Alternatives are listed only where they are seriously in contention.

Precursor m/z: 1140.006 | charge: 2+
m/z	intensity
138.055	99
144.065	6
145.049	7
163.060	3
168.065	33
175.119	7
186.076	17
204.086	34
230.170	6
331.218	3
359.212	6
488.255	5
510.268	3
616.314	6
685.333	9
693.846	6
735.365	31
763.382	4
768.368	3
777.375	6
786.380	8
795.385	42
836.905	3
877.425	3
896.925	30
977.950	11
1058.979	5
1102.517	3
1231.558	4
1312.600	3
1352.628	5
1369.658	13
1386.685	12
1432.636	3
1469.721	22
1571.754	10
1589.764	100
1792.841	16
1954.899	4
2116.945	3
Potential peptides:
1) [TMT6plex]-EEQFN[Glycan:HexNAc2Hex3]STFR	good, 90%
Theoretical neutral mass: 2277.9951 Da | Backbone bonds with an ion: 6 of 8 | Protein: Immunoglobulin heavy constant gamma 2 (IGHG2, P01859) | Taxon: Homo sapiens | Residues the ladder does not order: S6-F8
Peaks accounted for:
Y1 1589.76
ox HexNAc fragment 138.06
Y1++ 795.39
ox HexNAc 204.09
ox HexNAc-2H2O 168.07
Y2++ 896.93
ox HexNAc-H2O 186.08
Y2 1792.84
Y0 1386.69
Y3++ 977.95
y1 175.12
Y0++ 693.85
ox HexNAc fragment 144.07
b3 616.31
cleaved tag 230.17
b1 359.21
b2 488.26
Y4++ 1058.98
b4 763.38
Y3 1954.90
y4 510.27
Y4 2116.95
b5 877.43
a1 331.22

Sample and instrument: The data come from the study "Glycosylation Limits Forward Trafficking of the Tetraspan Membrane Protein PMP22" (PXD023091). Sample species: Homo sapiens. Experimental condition: strain: HEK293; material: cell lysate; treatment: anti-myc co-immunoprecipitation (PMP22 bait); extract: anti-myc immunoprecipitate; method: TMT 6-plex, MudPIT LC-MS/MS. Proteins were subjected to digestion with trypsin. Frag. method: HCD.